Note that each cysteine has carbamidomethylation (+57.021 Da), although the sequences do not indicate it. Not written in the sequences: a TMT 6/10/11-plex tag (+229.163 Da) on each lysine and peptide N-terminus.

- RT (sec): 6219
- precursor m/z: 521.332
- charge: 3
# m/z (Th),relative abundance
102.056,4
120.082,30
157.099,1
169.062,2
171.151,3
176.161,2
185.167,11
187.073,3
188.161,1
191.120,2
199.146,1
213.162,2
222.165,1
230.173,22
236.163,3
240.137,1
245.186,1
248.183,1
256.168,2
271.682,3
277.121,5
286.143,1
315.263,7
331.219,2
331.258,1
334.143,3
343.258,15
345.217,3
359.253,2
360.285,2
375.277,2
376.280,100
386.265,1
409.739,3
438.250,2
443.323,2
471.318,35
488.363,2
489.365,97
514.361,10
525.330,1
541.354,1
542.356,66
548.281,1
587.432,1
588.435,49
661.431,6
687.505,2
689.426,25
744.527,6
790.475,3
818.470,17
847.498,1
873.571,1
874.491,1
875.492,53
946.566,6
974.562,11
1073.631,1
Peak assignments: 102.056 (imm. E) | 120.082 (imm. F) | 157.099 (int GV) | 169.062 (int EG-H2O) | 171.151 (int VV-CO) | 185.167 (int VI-CO) | 187.073 (int EG) | 199.146 (int VV) | 213.162 (int VI) | 230.173 (tag ion) | 245.186 (y2 2+) | 256.168 (int GVV) | 277.121 (int FE) | 286.143 (int EGV) | 315.263 (a1) | 334.143 (int FEG) | 343.258 (b1) | 359.253 (y1-NH3) | 376.280 (y1) | 443.323 (a2) | 471.318 (b2) | 489.365 (y2) | 514.361 (a3) | 525.330 (b3-NH3) | 542.356 (b3) | 588.435 (y3) | 661.431 (a4) | 687.505 (y4) | 689.426 (b4) | 744.527 (y5) | 790.475 (a5) | 818.470 (b5) | 847.498 (a6) | 873.571 (y6) | 875.492 (b6) | 946.566 (a7) | 974.562 (b7) | 1073.631 (b8)
Sequences that fit:
- IQAFEGVVIK: secure, 99%
Mods: only the fixed ones
Molecular formula: C68[13C]8H126N14[15N]2O18
Calculated mass: 1560.9645 Da
Bonds covered: 9 of 9
Source protein: Large ribosomal subunit protein bL19 (rplS, B8FRL1)
Neutral mass: 1560.974 Da
Stretches of unproven order: none

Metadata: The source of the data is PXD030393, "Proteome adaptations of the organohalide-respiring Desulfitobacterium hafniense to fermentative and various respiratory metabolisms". The sample is from Desulfitobacterium hafniense DCB-2. The protease used was trypsin. The peptide ions were fragmented by HCD; the mass spectrometer was Orbitrap Fusion Lumos.